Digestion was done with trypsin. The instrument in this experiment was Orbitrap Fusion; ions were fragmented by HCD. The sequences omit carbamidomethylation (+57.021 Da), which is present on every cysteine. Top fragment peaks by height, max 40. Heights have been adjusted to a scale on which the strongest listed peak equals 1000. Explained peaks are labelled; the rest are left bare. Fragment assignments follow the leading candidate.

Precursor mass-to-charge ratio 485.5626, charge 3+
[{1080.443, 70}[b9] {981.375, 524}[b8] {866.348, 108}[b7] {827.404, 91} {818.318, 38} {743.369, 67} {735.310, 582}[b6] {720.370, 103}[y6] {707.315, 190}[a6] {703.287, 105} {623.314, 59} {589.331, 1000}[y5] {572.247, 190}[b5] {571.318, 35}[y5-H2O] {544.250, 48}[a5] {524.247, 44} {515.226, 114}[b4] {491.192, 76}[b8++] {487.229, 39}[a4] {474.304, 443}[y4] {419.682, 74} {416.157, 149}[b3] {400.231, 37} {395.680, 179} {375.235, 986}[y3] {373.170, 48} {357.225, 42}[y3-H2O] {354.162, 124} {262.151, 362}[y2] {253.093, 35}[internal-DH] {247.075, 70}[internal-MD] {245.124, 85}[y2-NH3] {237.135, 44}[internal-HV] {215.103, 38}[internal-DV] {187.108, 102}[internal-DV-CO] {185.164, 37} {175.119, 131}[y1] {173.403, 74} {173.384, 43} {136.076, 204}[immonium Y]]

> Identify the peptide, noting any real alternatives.
YDHVGYMDVISR
Conf.: firm

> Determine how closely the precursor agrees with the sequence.
Referenced to the computed m/z of 485.5626, the error is 0.0 ppm.

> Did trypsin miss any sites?
No, none.

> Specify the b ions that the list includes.
b3, b4, b5, b6, b7, b8 and b9.

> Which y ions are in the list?
y1, y2, y3, y4, y5 and y6.